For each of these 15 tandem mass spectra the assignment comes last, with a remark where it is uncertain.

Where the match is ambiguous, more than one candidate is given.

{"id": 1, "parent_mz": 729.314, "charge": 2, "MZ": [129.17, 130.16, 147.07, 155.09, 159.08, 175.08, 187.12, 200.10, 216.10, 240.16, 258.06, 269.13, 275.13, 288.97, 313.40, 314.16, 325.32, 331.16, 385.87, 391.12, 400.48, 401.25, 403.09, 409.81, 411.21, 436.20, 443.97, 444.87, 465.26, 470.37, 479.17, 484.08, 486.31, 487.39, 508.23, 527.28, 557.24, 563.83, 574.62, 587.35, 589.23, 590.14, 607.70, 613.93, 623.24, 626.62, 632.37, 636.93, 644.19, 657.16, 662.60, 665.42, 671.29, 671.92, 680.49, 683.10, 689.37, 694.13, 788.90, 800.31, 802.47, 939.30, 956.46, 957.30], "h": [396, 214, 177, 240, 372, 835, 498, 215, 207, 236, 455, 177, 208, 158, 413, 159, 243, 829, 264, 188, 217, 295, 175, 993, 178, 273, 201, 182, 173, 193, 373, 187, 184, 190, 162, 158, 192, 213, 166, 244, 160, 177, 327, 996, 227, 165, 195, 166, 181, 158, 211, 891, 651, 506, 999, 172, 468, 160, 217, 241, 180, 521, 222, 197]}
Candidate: DAAQSS[Phospho]PAFGDRR
Assignment confidence: 0.90
Other contenders: DAAQS[Phospho]SPAFGDRR 0.10
Modifications: phosphorylation on S6
Source protein: Delta-aminolevulinic acid dehydratase (Alad, P10518)
Position in protein: 210-222
Fragment annotation for the leading candidate:
175.08 y1
331.16 y2
409.81 y7(2+)
671.92 y12(2+)
187.12 b2
258.06 b3
159.08 a2
680.49 parent-H3PO4(2+)

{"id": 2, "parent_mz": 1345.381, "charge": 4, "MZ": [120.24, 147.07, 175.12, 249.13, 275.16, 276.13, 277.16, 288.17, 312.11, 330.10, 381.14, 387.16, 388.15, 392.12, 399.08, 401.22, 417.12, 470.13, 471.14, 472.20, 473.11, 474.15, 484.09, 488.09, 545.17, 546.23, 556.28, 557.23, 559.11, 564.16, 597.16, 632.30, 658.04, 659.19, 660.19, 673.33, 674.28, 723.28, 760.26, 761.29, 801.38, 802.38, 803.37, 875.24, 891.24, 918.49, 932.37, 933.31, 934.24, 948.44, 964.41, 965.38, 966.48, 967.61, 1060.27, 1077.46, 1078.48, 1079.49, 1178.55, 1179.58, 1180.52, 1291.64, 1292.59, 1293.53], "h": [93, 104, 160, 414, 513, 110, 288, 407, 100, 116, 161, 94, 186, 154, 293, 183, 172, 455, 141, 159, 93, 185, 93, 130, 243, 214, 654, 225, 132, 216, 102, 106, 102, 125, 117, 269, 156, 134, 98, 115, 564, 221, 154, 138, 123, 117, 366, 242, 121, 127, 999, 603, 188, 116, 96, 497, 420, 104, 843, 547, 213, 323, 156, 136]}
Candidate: not identified

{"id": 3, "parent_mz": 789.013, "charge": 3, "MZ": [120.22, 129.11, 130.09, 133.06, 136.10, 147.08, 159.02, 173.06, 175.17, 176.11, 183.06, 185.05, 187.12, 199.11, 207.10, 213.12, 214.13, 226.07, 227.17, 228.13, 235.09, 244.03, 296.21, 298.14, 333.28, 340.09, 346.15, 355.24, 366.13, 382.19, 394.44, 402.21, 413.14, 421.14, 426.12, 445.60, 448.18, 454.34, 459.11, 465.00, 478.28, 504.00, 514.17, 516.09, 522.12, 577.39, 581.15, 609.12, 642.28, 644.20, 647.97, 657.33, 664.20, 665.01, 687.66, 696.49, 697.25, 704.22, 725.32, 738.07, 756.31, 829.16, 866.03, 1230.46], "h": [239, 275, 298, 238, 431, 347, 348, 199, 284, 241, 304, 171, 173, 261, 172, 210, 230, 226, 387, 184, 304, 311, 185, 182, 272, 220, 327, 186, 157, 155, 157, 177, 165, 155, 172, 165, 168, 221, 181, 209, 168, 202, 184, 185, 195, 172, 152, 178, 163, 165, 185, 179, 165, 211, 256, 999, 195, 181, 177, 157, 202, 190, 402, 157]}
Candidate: none found

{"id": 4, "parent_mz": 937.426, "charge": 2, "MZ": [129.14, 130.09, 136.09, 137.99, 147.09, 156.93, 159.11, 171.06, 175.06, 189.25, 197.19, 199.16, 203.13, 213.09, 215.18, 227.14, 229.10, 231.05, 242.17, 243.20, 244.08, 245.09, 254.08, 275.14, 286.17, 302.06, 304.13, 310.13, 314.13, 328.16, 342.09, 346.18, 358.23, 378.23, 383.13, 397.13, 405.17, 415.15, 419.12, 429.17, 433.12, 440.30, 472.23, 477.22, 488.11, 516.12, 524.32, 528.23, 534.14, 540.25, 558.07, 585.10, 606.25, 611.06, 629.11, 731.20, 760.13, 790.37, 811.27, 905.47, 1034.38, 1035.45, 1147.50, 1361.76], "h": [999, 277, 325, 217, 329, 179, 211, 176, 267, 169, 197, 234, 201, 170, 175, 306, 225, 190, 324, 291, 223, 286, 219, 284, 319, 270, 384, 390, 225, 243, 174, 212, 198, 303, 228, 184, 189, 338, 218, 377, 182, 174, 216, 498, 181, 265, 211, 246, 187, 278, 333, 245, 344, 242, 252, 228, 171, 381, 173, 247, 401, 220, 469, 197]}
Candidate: TSDET[Phospho]LLEDAIEVCKK
Assignment confidence: 0.85
Modifications: phosphorylation on T5
Source protein: Ubiquitin carboxyl-terminal hydrolase isozyme L3 (Uchl3, Q9JKB1)
Position in protein: 196-211
Fragment annotation:
147.09 y1
275.14 y2
378.23 y3
477.22 y4
606.25 y5
790.37 y7
905.47 y8
1034.38 y9
1147.50 y10
304.13 b3
433.12 b4
171.06 b2-H2O
415.15 b4-H2O
516.12 b5-H3PO4
629.11 b6-H3PO4
405.17 a4
1035.45 y9+i

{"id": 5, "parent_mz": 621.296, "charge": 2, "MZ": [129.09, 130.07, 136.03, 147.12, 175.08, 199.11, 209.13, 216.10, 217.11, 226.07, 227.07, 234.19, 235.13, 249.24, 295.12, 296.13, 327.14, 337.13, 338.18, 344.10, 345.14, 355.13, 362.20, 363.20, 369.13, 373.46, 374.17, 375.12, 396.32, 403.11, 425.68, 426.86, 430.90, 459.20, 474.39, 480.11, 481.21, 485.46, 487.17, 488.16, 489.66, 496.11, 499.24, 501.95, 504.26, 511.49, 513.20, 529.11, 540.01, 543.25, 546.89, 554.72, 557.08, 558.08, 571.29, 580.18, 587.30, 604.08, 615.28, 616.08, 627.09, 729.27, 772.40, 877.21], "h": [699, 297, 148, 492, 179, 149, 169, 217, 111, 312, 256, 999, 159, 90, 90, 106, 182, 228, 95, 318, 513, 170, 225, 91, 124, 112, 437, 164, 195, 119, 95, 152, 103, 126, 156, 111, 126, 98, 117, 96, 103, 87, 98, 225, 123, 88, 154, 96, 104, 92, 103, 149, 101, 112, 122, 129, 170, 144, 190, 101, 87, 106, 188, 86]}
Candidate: none found

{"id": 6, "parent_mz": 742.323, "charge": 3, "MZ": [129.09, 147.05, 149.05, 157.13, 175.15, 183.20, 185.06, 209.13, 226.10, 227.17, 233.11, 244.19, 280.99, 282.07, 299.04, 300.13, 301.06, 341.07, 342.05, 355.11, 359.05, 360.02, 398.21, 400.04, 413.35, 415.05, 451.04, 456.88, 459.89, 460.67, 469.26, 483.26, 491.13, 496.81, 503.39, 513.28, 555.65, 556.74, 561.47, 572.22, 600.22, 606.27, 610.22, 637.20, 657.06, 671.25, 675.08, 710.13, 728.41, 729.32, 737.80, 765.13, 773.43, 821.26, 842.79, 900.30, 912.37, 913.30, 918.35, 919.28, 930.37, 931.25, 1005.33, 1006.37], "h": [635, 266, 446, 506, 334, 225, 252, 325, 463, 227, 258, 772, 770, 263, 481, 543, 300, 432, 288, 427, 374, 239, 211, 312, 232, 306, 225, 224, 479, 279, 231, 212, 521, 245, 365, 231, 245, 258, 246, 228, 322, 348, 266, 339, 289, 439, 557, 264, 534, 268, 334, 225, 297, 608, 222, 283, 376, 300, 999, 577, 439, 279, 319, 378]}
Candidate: SDPYHATTGPLS[Phospho]PSKDCGSPK
Assignment confidence: 0.70
Other contenders: SDPYHATT[Phospho]GPLSPSKDCGSPK 0.15; SDPYHAT[Phospho]TGPLSPSKDCGSPK 0.15
Source protein: Gap junction alpha-1 protein (Gja1, P23242)
Position in protein: 244-264
Fragment annotation for the leading candidate:
147.05 y1
244.19 y2
491.13 y5
606.27 y6
821.26 y8
918.35 y9
459.89 y9(2+)
675.08 y19(3+)
300.13 b3
600.22 b5
671.25 b6
930.37 b9
129.09 y1-H2O
226.10 y2-H2O
900.30 y9-H2O
185.06 b2-H2O
912.37 b9-H2O
175.15 a2
572.22 a5
919.28 y9+i
931.25 b9+i

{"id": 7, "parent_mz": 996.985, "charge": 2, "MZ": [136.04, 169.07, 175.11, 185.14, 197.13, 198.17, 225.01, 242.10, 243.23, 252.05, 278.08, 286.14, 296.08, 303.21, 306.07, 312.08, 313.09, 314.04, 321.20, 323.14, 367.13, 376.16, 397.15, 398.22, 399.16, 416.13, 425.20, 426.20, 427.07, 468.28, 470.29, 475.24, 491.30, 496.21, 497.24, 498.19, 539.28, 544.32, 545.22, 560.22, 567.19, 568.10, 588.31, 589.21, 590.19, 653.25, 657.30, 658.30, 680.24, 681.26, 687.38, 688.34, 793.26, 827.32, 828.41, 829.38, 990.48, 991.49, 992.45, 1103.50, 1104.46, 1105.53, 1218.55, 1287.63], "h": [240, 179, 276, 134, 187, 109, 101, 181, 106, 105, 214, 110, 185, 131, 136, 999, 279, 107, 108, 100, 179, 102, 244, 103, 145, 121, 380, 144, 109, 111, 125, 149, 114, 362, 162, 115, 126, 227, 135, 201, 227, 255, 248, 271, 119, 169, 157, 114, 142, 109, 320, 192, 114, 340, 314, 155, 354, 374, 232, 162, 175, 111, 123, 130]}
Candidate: M[Oxidation]NFHKTNLKGET[Phospho]ALHR
Assignment confidence: 0.65
Other contenders: M[Oxidation]NFHKT[Phospho]NLKGETALHR 0.05
Fragment annotation for the leading candidate:
175.11 y1
312.08 y2
425.20 y3
496.21 y4
991.49 y8
1104.46 y9
1218.55 y10
657.30 b5-NH3
426.20 y3+i
497.24 y4+i
992.45 y8+i
1105.53 y9+i

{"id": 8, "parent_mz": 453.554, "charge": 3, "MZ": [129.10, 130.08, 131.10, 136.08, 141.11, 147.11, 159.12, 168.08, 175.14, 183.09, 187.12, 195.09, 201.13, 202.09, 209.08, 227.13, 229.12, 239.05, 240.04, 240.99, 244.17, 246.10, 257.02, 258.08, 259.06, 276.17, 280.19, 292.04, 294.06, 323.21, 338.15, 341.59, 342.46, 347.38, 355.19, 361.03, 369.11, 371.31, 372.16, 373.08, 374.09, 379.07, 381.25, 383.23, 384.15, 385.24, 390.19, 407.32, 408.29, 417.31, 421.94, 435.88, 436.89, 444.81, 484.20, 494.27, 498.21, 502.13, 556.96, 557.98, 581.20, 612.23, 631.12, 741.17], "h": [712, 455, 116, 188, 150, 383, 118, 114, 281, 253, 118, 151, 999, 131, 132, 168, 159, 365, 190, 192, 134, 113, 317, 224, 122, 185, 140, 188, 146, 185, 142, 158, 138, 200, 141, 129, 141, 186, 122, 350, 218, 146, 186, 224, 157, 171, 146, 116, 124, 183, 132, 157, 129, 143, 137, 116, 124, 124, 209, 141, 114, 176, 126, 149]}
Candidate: DLQGGEKEEPEK
Assignment confidence: 0.75
Fragment annotation:
147.11 y1
276.17 y2
373.08 y3
631.12 y5
444.81 y7(2+)
229.12 b2
129.10 y1-H2O
201.13 a2
502.13 y4 or y9(2+)

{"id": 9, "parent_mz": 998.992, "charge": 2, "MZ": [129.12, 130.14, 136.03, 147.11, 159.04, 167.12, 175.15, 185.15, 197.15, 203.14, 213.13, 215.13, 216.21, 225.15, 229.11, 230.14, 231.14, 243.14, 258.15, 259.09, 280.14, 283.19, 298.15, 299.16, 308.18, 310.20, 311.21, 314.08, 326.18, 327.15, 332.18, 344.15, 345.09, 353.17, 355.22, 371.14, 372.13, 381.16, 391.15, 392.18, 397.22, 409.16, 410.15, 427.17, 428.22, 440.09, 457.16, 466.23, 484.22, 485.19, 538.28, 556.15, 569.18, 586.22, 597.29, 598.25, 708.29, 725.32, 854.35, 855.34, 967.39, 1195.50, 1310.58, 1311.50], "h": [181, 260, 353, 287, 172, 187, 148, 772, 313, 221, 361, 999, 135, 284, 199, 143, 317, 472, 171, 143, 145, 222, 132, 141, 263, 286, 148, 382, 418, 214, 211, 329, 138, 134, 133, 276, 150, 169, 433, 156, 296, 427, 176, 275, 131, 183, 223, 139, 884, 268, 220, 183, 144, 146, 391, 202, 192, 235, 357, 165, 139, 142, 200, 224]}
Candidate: unassigned

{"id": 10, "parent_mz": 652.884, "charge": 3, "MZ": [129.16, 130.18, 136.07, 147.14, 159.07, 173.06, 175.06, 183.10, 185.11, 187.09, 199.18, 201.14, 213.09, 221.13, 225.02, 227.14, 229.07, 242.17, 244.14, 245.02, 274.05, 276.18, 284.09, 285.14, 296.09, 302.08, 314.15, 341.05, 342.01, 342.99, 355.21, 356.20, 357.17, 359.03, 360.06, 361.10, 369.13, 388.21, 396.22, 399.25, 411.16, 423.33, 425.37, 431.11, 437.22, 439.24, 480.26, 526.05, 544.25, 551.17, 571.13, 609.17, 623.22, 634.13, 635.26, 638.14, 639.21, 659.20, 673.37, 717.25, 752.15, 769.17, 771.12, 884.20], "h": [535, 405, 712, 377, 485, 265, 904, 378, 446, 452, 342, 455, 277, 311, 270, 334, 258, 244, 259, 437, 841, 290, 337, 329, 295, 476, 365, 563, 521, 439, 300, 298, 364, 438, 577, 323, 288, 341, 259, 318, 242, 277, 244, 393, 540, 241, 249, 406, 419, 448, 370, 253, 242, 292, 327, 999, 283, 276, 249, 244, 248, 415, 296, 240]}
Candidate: no peptide assigned

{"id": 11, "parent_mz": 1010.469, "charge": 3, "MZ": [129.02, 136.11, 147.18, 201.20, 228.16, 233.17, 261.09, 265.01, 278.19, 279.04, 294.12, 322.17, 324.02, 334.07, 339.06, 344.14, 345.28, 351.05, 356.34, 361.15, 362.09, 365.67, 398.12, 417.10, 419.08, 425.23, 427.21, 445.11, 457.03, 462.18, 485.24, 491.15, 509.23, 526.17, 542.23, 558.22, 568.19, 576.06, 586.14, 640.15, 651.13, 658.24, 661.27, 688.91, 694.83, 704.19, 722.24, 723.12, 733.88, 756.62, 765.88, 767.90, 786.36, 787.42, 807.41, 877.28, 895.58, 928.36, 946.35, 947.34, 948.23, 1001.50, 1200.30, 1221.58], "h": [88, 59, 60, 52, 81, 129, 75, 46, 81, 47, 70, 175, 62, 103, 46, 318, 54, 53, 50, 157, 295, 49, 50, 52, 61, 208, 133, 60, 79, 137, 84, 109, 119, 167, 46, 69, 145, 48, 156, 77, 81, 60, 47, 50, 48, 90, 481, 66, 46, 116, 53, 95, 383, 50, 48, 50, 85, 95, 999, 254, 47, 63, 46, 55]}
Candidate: not identified

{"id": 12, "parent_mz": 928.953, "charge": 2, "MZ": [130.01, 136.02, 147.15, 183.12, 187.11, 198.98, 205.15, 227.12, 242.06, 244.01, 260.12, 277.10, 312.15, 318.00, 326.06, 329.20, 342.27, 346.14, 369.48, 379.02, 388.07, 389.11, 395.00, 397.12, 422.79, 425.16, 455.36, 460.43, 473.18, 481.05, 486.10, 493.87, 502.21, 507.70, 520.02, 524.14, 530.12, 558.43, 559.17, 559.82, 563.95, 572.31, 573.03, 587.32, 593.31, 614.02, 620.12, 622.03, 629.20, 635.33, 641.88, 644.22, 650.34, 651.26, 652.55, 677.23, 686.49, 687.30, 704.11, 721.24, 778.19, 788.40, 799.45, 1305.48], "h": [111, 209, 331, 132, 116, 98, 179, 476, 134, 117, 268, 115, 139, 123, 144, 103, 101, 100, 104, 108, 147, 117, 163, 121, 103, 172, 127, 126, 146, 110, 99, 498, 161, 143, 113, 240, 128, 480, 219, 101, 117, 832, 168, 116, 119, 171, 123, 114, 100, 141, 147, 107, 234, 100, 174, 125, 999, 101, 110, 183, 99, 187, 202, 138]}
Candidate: none found

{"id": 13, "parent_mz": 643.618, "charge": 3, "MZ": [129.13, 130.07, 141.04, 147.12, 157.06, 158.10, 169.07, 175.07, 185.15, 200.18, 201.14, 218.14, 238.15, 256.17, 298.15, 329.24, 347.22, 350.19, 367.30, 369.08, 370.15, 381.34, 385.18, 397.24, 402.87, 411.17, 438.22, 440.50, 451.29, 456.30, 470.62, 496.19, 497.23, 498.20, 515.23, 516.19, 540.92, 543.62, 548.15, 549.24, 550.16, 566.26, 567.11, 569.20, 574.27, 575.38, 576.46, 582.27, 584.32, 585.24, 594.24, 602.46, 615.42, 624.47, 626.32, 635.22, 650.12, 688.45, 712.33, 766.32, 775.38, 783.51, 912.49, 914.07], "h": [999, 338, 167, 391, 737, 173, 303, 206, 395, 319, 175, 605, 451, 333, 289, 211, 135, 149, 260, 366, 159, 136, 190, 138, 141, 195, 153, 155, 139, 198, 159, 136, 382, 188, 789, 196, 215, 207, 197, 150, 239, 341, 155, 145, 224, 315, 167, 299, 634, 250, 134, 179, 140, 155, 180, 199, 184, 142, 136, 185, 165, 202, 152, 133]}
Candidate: SPAEAKS[Phospho]PAEAKS[Phospho]PAEAK
Assignment confidence: 0.98
Modifications: phosphorylation on S7 and phosphorylation on S13
Source protein: Neurofilament heavy polypeptide (Nefh, P19246)
Fragment annotation:
147.12 y1
218.14 y2
347.22 y3
515.23 y5
185.15 b2
256.17 b3
385.18 b4
456.30 b5
129.13 y1-H2O
200.18 y2-H2O
712.33 y7-H3PO4
688.45 y13-H3PO4(2+)
238.15 b3-H2O
438.22 b5-H2O
566.26 b6-H2O
451.29 b9-H2O(2+)
575.38 b12-H3PO4(2+)
615.42 b12-H2O(2+)
157.06 a2
584.32 b6 or y6-H3PO4
624.47 b12(2+) or y12-H3PO4(2+)
783.51 y8-H3PO4 or b15-NH3(2+)
912.49 y9-H3PO4 or y17-H2O(2+)
516.19 y5+i
567.11 b6-H2O+i

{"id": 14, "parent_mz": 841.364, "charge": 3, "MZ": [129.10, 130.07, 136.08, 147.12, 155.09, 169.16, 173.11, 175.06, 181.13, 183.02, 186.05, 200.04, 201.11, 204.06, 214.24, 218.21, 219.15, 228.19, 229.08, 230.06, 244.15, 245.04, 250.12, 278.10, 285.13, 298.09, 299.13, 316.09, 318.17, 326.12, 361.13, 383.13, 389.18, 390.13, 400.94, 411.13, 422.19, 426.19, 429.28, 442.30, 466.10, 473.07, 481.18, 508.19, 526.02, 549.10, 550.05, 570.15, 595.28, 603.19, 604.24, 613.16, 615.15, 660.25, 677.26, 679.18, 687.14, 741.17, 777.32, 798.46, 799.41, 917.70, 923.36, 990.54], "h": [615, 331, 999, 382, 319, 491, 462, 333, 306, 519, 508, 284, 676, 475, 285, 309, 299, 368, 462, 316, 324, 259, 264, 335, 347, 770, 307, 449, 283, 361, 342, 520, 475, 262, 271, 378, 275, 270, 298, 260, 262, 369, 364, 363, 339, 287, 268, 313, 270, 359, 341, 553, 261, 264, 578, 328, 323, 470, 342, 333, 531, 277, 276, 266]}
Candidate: no reliable match

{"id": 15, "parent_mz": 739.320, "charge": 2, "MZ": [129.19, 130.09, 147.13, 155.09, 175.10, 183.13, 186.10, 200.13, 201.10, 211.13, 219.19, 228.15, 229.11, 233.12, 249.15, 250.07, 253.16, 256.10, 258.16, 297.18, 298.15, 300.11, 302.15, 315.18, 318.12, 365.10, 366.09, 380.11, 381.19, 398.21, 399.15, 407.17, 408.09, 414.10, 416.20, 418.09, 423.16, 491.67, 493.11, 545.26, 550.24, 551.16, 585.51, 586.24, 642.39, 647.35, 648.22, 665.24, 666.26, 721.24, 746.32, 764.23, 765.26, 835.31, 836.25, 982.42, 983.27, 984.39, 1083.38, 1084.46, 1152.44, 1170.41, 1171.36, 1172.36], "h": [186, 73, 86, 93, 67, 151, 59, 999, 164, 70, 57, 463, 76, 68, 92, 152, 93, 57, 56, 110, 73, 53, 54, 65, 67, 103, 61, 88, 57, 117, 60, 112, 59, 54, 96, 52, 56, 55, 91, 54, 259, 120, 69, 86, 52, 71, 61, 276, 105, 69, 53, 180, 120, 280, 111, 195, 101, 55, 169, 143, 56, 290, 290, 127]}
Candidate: NLST[Phospho]FAVDGKDCK
Assignment confidence: 0.75
Other contenders: NLS[Phospho]TFAVDGKDCK 0.20
Source protein: Glutamine amidotransferase-like class 1 domain-containing protein 3, mitochondrial (Gatd3, Q9D172)
Position in protein: 140-152
Fragment annotation for the leading candidate:
147.13 y1
250.07 y2
365.10 y3
493.11 y4
550.24 y5
665.24 y6
764.23 y7
835.31 y8
418.09 y8(2+)
982.42 y9
491.67 y9(2+)
228.15 b2
315.18 b3
233.12 y2-NH3
647.35 y6-H2O
746.32 y7-H2O
1152.44 y11-H3PO4
211.13 b2-NH3
297.18 b3-H2O
398.21 b4-H3PO4
545.26 b5-H3PO4
200.13 a2
551.16 y5+i
666.26 y6+i
836.25 y8+i
983.27 y9+i

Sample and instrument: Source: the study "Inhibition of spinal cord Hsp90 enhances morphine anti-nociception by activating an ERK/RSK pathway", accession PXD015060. Derived from Mus musculus. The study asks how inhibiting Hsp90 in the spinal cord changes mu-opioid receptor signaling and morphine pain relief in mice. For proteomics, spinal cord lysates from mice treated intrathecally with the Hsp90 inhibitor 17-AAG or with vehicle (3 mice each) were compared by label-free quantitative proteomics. Data acquired on Orbitrap Fusion Lumos. Expect fragment mass errors of up to 0.5 m/z.